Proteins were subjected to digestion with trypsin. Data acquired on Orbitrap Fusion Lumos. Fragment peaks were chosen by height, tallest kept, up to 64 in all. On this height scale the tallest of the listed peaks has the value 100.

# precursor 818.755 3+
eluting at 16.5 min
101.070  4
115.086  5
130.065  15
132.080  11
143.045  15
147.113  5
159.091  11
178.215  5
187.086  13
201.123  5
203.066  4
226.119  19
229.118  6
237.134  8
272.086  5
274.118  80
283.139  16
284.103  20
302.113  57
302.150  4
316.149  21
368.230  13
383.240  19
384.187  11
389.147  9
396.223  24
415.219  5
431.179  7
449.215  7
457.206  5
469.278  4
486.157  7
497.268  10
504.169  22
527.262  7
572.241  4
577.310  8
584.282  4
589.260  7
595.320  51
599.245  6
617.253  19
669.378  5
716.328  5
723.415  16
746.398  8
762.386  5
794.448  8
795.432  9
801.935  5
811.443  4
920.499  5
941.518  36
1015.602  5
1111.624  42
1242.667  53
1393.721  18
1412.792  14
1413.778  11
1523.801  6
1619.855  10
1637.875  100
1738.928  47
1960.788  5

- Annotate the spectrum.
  {"147.113": "y1 +K", "383.240": "y3 +HV", "595.320": "y5 +PD", "723.415": "y6 +K", "794.448": "y7 +A", "941.518": "y8 +F", "1111.624": "y10 +GI", "1242.667": "y11 +M", "1637.875": "y15", "1738.928": "y16 +T", "302.113": "b2 +DW", "389.147": "b3 +S", "504.169": "b4 +D", "617.253": "b5 +L", "716.328": "b6 +V", "577.310": "y5-H2O", "669.378": "y12-H2O++", "1523.801": "y14-NH3", "1619.855": "y15-H2O", "284.103": "b2-H2O", "486.157": "b4-H2O", "599.245": "b5-H2O", "274.118": "a2", "589.260": "a5", "201.123": "VT internal", "203.066": "SD internal", "226.119": "PQ internal", "229.118": "DL internal", "237.134": "HV internal", "283.139": "PQG internal", "302.150": "GIM internal", "316.149": "SDL internal", "384.187": "TPQG internal", "396.223": "PQGI internal", "415.219": "SDLV internal", "449.215": "PDHV internal", "527.262": "PQGIM internal", "584.282": "PQGIMG internal", "101.070": "imm(Q)", "159.091": "imm(W)"}

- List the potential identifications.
  DWSDLVTPQGIMGIFAKPDHVK
Match probability: 0.99
Not ruled out: none close